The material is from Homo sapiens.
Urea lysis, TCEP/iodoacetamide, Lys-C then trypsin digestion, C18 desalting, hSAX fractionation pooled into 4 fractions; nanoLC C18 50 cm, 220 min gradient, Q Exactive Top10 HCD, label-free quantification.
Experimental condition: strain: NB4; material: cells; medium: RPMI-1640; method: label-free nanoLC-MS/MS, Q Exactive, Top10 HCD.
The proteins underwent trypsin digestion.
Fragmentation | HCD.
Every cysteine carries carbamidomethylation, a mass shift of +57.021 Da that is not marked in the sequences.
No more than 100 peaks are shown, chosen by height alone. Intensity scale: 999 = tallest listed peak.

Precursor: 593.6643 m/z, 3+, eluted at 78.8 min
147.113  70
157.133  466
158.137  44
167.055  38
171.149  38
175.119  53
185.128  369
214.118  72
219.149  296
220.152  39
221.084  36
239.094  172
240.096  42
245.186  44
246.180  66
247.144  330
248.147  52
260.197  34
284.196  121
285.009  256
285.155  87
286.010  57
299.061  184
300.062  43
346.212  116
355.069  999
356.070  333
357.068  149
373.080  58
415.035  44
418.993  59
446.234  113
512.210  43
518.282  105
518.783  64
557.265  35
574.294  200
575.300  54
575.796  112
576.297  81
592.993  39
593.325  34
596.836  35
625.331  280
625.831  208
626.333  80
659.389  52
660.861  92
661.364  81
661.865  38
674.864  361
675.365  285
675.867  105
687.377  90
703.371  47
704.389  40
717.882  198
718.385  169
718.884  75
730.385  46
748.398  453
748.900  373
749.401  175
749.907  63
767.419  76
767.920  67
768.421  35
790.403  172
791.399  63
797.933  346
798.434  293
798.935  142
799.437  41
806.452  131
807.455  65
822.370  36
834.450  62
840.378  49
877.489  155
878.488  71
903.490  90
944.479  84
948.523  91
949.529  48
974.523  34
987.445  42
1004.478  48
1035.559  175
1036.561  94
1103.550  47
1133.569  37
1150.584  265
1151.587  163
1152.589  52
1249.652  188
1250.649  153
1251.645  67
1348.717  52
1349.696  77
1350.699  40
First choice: AIVFVVDSAAFQREVK - almost certain, 99%
Modifications: none
Calculated monoisotopic mass: 1777.9727 Da
Bonds covered: 12 of 15
Organism: Homo sapiens
Neutral mass: 1777.971 Da
Residues the ladder does not order: A1-I2, Q12-E14
Peak assignments:
147.11,y(1)
157.13,a(2)
158.14,a(2) iso1
185.13,b(2)
219.15,internal-VF-CO
220.15,internal-VF-CO iso1
246.18,y(2)
247.14,internal-VF
248.15,internal-VF iso1
284.20,b(3)
346.21,internal-VFV
518.28,y(9)^2
518.78,y(9)^2 iso1
575.80,y(10)^2
576.30,y(10)^2 iso1
625.33,y(11)^2
625.83,y(11)^2 iso1
626.33,y(11)^2 iso2
659.39,y(5)
674.86,y(12)^2
675.37,y(12)^2 iso1
675.87,y(12)^2 iso2
748.40,y(13)^2
748.90,y(13)^2 iso1
749.40,y(13)^2 iso2
749.91,y(13)^2 iso3
797.93,y(14)^2
798.43,y(14)^2 iso1
798.94,y(14)^2 iso2
799.44,y(14)^2 iso3
806.45,y(6)
807.46,y(6) iso1
877.49,y(7)
878.49,y(7) iso1
948.52,y(8)
949.53,y(8) iso1
1035.56,y(9)
1036.56,y(9) iso1
1150.58,y(10)
1151.59,y(10) iso1
1152.59,y(10) iso2
1249.65,y(11)
1250.65,y(11) iso1
1251.65,y(11) iso2
1348.72,y(12)